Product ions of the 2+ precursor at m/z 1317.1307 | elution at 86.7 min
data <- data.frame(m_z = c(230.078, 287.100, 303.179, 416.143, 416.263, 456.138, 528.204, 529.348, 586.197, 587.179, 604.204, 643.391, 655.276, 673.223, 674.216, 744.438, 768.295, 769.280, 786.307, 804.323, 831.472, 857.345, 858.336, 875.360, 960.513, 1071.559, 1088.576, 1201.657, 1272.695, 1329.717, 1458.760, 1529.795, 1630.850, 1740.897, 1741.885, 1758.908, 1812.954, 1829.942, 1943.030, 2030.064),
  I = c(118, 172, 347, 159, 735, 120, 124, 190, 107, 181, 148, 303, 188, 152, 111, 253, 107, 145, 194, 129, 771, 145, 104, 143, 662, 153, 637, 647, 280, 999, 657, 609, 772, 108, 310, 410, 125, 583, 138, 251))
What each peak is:
- int(ND), 230.078
- int(NDG), 287.100
- y2+, 303.179
- b4+, 416.143
- y3+, 416.263
- b5-NH3+, 456.138
- y4+, 529.348
- b6-H2O+, 586.197
- b6-NH3+, 587.179
- b6+, 604.204
- y5+, 643.391
- b7-H2O+, 673.223
- b7-NH3+, 674.216
- y6+, 744.438
- b8-H2O+, 786.307
- b8+, 804.323
- y7+, 831.472
- b9-H2O+, 857.345
- b9-NH3+, 858.336
- b9+, 875.360
- y8+, 960.513
- y9+, 1088.576
- y10+, 1201.657
- y11+, 1272.695
- y12+, 1329.717
- y13+, 1458.760
- y14+, 1529.795
- y15+, 1630.850
- y16-H2O+, 1740.897
- y16-NH3+, 1741.885
- y16+, 1758.908
- y17+, 1829.942
- y18+, 1943.030
- y19+, 2030.064
Plausible peptides:
#1 N[Deamidated]ANDGMSLAQTAEGALQESTNILQR 0.55
#2 NAN[Deamidated]DGMSLAQTAEGALQESTNILQR 0.40
Same sequence; the site is what is uncertain.
Protein: Flagellin (fliC, Q884Y7)

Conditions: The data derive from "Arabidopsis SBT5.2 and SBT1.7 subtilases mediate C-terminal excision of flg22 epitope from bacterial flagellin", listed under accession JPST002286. Sample conditions: organism: Arabidopsis thaliana; strain: Columbia; material: submerged culture medium; genotype: wild type; medium: B5 liquid medium with 1% sucrose; extract: Lys-C/trypsin digest. The proteins were cleaved with trypsin. The mass spectrometer used was Q Exactive, with HCD as the fragmentation method.